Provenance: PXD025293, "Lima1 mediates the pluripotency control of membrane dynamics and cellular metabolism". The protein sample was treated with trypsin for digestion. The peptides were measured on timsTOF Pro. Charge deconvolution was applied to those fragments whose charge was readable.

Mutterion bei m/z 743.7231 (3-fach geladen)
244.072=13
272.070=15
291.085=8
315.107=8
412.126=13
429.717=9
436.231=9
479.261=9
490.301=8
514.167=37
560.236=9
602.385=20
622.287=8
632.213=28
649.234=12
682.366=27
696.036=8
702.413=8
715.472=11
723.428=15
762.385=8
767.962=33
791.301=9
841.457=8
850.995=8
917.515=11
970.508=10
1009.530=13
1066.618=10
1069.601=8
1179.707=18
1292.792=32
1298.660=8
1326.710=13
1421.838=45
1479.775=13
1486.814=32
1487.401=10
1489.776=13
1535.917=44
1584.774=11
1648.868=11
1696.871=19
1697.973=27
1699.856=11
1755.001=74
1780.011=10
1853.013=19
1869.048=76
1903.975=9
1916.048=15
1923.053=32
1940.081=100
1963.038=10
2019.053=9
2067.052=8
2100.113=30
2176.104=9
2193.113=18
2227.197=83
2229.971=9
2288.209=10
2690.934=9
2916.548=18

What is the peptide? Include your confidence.
EC[+57.0215]ANGYLELLDHVLLTLQK [secure]

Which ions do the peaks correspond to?
602.385 is y5+, 715.472 is y6+, 1066.618 is y9+, 1179.707 is y10+, 1292.792 is y11+, 1421.838 is y12+, 767.962 is y13++, 1697.973 is y14+, 1755.001 is y15+, 1869.048 is y16+, 1940.081 is y17+, 2100.113 is y18+, 702.413 is y12-H2O++, 1923.053 is y17-NH3+, 272.070 is b2-H2O+, 514.167 is b5-H2O+, 791.301 is b7-NH3+, 479.261 is int(LLDH)

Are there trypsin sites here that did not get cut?
None were missed.